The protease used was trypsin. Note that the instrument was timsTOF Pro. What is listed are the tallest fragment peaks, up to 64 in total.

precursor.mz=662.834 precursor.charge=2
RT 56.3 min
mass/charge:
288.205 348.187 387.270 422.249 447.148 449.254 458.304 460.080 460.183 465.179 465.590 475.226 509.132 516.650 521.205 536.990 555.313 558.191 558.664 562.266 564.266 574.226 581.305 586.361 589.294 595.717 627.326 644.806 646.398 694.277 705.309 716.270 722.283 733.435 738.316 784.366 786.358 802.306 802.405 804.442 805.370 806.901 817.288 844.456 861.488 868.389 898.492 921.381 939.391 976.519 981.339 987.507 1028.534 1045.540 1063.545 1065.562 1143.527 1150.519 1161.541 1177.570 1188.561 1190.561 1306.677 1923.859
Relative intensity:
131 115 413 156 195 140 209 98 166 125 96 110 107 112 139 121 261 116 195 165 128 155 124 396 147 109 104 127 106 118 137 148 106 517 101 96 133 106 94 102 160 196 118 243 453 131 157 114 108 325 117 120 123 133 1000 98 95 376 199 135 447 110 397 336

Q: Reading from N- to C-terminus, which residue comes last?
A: R = arginine.

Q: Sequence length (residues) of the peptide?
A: It has 11 residues.

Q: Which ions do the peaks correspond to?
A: 288.205: y2, 387.270: y3, 447.148: b4-NH3, 458.304: y4, 475.226: QFQA internal, 574.226: b5-H2O, 586.361: y5, 589.294: y10 2+, 722.283: b6-NH3, 733.435: y6, 844.456: y7-NH3, 861.488: y7, 921.381: b8-NH3, 976.519: y8, 1045.540: y9-H2O, 1063.545: y9, 1177.570: y10

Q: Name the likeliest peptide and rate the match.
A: FNSDQFQAVLR
Match confidence: near certain

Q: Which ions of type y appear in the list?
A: y2, y3, y4, y5, y6, y7, y8, y9 and y10.

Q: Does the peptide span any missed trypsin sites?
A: Zero.